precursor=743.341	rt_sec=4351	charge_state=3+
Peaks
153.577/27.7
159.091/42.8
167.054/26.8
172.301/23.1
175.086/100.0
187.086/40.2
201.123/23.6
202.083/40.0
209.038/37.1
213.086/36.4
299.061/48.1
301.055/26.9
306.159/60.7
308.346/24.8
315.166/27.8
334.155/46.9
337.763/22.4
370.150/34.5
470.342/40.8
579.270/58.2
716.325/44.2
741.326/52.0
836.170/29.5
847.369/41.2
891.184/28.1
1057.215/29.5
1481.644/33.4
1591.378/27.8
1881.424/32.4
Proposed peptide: FWNSLVFGASSNAMHSESTR, 90%
Modifications: none; Intensity explained: 37%; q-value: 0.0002; Protein: Uncharacterized protein (NITMOv2_2530, A0A0K2GDC5); Location: 299-318; Order not shown by the fragments: F1-W2, N3-V6, F7-A13, S16-R20
Peak labels:
306.16  a2
579.27  y5
741.33  y14++
334.16  b2
716.33  y6
159.09  immonium W
847.37  y7
1481.64  y14
315.17  internal-NSL

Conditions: Sample species: Nitrospira moscoviensis. Cleaved with trypsin. Note that the instrument was Q Exactive.